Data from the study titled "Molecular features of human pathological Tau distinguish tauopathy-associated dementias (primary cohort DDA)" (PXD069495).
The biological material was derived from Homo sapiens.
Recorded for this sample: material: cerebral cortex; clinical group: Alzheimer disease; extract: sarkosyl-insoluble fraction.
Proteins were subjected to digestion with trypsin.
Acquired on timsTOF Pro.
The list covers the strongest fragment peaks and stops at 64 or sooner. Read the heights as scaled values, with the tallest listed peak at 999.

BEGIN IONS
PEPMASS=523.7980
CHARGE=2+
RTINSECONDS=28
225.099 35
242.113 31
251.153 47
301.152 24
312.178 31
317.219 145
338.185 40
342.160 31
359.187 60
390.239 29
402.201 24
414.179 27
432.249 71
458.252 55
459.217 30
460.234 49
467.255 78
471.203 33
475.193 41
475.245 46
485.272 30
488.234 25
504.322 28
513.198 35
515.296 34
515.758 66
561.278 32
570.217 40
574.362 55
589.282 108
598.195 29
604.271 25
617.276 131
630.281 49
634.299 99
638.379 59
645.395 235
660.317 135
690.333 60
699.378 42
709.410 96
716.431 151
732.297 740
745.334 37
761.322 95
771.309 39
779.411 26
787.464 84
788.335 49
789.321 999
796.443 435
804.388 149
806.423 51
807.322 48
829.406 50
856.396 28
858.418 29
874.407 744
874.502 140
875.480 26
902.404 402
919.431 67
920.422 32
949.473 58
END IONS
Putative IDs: {"ATSAAAALDKK": "90%"}
PTMs: none
Formula: C44H79N13O16
Calculated mass: 1045.5768 Da
Matched intensity: 11%
Bond coverage: 6 of 10
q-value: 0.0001
Protein: Myosin-7B (MYH7B, A7E2Y1)
Position in protein: 1484-1494
Taxon: Homo sapiens
Peak labels:
645.40,y6
716.43,y7
874.50,y9
787.46,y8
574.36,y5
242.11,b3-18
390.24,y3
402.20,b5